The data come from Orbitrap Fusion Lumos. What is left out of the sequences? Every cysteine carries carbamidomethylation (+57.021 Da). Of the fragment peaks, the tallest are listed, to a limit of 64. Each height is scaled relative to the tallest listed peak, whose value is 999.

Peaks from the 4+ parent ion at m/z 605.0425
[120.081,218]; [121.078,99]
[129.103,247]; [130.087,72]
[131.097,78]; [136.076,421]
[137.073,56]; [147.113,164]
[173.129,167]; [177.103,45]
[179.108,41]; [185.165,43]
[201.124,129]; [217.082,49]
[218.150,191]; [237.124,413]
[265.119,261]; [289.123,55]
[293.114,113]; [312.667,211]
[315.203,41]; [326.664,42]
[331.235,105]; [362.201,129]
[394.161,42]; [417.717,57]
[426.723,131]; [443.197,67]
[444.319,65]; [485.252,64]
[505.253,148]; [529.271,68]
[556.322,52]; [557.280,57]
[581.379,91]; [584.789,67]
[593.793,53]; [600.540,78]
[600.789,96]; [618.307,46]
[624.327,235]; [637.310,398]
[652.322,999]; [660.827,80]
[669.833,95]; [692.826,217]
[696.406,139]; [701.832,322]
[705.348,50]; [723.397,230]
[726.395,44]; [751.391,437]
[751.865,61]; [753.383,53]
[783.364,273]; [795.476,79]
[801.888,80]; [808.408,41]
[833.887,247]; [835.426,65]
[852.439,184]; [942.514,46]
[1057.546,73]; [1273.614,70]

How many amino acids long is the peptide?
Its length is 21 residues.

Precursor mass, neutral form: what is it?
M = (m/z − 1.00728) × 4 = 2416.141 Da.

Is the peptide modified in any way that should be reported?
Yes, this peptide has oxidation on M14.

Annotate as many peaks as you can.
y1 +K 147.113; y2 +A 218.150; y3 +L 331.235; y4 +L 444.319; y5 +H 581.379; y6 +D 696.406; y7 +V 795.476; y8 +M[Oxidation] 942.514; y9 +D 1057.546; y9 2+ 529.271; y10 2+ +E 593.793; y11 +S 1273.614; y11 2+ 637.310; y12 2+ +E 701.832; y13 2+ +Y 783.364; y14 2+ +T 833.887; b5 505.253; b6 +F 652.322; b6 2+ 326.664; b7 +V 751.391; b8 +T 852.439; b8 2+ 426.723; y1-H2O 129.103; y1-NH3 130.087; y2-NH3 201.124; y10-H2O 2+ 584.789; y12-CH4SO 2+ 669.833; y12-H2O 2+ 692.826; y14-CH4SO 2+ 801.888; b8-H2O 2+ 417.717; a6 624.327; a7 723.397; parent-H2O 4+ 600.540; parent-NH3 4+ 600.789; int. ES 217.082; int. TY-CO 237.124; int. TY 265.119; int. YE 293.114; int. TYE 394.161; immonium F 120.081; immonium Y 136.076

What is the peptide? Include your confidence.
{"SRGFGFVTYESEDM[Oxidation]VDHLLAK": "99%"}

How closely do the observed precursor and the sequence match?
Calc. m/z 605.0415, error +1.6 ppm.

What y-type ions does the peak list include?
y1, y2, y3, y4, y5, y6, y7, y8, y9, y10, y11, y12, y13 and y14.

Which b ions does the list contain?
b5, b6, b7 and b8.

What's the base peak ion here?
It is b6 at m/z 652.322: the first 6 residues (SRGFGF), charge 1+.